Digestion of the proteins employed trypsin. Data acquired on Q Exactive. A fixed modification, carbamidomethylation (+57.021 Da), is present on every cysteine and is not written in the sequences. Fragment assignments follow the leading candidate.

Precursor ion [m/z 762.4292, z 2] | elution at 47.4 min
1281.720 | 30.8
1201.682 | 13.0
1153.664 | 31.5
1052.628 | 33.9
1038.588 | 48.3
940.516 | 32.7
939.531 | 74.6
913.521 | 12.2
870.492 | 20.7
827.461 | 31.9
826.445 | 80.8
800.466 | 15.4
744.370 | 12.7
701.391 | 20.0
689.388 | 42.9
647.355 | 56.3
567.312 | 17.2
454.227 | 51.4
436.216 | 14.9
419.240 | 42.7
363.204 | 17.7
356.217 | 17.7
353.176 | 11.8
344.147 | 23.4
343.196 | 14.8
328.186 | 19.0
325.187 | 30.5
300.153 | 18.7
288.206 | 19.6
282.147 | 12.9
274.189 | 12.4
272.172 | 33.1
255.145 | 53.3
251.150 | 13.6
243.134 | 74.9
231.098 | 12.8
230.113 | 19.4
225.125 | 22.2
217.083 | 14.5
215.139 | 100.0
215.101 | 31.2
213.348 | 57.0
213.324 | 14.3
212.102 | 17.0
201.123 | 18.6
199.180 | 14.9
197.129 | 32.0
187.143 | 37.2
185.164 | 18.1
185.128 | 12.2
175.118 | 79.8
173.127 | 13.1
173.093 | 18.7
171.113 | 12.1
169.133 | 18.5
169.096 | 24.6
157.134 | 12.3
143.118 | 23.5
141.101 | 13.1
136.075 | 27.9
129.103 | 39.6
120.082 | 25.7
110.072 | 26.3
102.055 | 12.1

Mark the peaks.
175.118 y1 +R | 363.204 y3 +TS | 689.388 y6 +NVI | 826.445 y7 +H | 939.531 y8 +I | 1052.628 y9 +I | 1153.664 y10 +T | 1281.720 y12 +GA | 243.134 b2 +EI | 300.153 b3 +G | 225.125 b2-H2O | 282.147 b3-H2O | 353.176 b4-H2O | 454.227 b5-H2O | 567.312 b6-H2O | 102.055 a1 | 215.139 a2 | 143.118 int(IG-CO) | 171.113 int(IG) | 173.093 int(AT) | 212.102 int(GAT-H2O) | 230.113 int(GAT) | 251.150 int(IH) | 343.196 int(IGAT) | 110.072 imm H

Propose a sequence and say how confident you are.
EIGATIIHNVITSR (99%)

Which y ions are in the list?
y1, y3, y6, y7, y8, y9, y10 and y12.